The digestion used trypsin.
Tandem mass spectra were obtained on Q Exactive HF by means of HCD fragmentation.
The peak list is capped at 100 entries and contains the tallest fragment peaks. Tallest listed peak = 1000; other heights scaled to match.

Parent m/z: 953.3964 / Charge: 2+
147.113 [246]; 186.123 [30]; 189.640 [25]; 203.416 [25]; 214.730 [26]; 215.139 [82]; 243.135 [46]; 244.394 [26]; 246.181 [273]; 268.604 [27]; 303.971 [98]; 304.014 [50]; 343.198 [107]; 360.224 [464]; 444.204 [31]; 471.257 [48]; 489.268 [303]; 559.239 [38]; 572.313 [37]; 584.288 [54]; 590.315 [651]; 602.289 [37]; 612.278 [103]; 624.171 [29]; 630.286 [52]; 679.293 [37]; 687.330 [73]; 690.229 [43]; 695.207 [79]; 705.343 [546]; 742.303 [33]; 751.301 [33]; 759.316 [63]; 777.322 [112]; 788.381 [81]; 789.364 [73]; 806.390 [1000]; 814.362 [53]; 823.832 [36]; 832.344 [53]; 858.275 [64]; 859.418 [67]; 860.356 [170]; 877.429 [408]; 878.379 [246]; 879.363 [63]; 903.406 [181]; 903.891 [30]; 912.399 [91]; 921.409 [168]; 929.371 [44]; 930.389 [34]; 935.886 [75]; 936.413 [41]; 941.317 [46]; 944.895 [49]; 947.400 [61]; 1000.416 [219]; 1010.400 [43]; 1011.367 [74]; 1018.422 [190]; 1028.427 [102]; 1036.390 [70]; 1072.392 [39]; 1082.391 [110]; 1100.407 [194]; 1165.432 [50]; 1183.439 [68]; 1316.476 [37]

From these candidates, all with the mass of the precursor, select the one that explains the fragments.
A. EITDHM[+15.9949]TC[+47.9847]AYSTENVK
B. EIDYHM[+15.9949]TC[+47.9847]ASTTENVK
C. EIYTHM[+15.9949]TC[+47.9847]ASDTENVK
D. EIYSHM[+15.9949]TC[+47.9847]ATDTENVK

It is D, EIYSHM[+15.9949]TC[+47.9847]ATDTENVK.

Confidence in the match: 90%
Fragment matches:
ion	m/z
y1	147.113
a2	215.139
b2	243.135
y2	246.181
y3-NH3	343.198
y3	360.224
y4-H2O	471.257
y4	489.268
y5	590.315
b5-H2O	612.278
b5	630.286
y6-H2O	687.330
y6	705.343
b6-H2O	759.316
b6	777.322
y7-H2O	788.381
y7-NH3	789.364
y7	806.390
y8-H2O	859.418
b7-H2O	860.356
y8	877.429
b7	878.379
prec-NH3(2+)	944.895
y9-H2O	1010.400
b8-H2O	1011.367
y9	1028.427
b9-H2O	1082.391
b9	1100.407
b10-H2O	1183.439
b11	1316.476